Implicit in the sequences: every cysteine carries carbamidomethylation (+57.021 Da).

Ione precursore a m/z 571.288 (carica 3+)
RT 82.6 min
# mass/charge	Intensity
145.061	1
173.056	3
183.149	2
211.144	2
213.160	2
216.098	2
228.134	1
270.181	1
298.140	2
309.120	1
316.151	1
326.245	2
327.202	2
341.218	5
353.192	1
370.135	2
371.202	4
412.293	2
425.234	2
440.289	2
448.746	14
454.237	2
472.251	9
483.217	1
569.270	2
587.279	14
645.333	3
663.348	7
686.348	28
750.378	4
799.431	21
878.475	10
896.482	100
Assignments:
y3 +HSK	371.202
y4 +T	472.251
y5 +D	587.279
y6 +V	686.348
y7 +L	799.431
y8 +P	896.482
y8^2	448.746
b1 +[Carbamyl]-E	173.056
y3-H2O	353.192
y4-H2O	454.237
y5-H2O	569.270
y8-H2O	878.475
b3-H2O	370.135
b4-H2O	483.217
a1	145.061
internal LP-CO	183.149
internal LP	211.144
internal LV	213.160
internal TN	216.098
internal NL	228.134
internal LDS-H2O	298.140
internal LDS	316.151
internal PLVDTH	663.348
Call: [Carbamyl]-ETNLDSLPLVDTHSK (90%)
Modified residues: carbamylation on the N-terminus
Chemical formula: C72H118N20O28
Protein: Vimentin (VIM, P08670)
Location: 425-439
Observed mass: 1710.842 Da

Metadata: Organism of origin: Homo sapiens. Sample details: clinical group: ovarian cancer metastasis; extract: ECM enrichment, urea solubilization, trypsin digest. The digestion used trypsin. Instrument | Q Exactive.